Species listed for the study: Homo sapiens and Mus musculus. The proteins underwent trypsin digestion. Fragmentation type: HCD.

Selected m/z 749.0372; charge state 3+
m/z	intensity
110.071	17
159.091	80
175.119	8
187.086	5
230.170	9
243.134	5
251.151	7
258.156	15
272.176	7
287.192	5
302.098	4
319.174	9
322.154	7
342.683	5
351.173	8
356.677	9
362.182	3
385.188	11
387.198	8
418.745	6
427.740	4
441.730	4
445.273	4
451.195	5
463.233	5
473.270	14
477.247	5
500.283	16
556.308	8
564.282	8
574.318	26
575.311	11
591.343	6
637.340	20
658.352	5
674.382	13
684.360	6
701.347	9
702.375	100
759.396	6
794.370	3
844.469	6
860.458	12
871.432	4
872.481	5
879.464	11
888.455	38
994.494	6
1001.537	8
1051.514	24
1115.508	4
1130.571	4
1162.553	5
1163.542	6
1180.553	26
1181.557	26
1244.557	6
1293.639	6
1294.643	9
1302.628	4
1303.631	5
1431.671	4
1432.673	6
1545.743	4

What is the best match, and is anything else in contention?
[+229.1629]-GWTQWIEGDELHLEM[+15.9949]R
Confidence: 0.99
Also possible: none found

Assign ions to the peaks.
702.375 b4 | 159.091 immonium W | 888.455 b5 | 1181.557 y10-64 isotope | 574.318 b3 | 1180.553 y10-64 | 1051.514 y9-64 | 637.340 y5-64 | 110.071 immonium H | 500.283 y4-64 | 258.156 y2-64 | 473.270 b2 | 674.382 a4 | 860.458 a5 | 879.464 y7-64 | 1294.643 y11-64 isotope | 319.174 y5-64^2 | 230.170 tag ion | 1001.537 b6 | 351.173 y5^2 | 564.282 y4 | 175.119 y1 | 387.198 y3-64 | 556.308 b3-18 | 322.154 y2 | 251.151 internal-LH | 1293.639 y11-64 | 684.360 b4-18 | 1432.673 b10 isotope | 1244.557 y10 | 994.494 y8-64 | 463.233 y7-18^2 | 243.134 internal-IE | 1303.631 b9 isotope | 287.192 b1 | 451.195 y3 | 1115.508 y9 | 445.273 a2 | 1130.571 b7 | 871.432 b5-17 | 302.098 internal-EGD | 1302.628 b9 | 1431.671 b10

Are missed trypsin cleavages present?
Count: 0.

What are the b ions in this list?
b1, b2, b3, b4, b5, b6, b7, b9 and b10.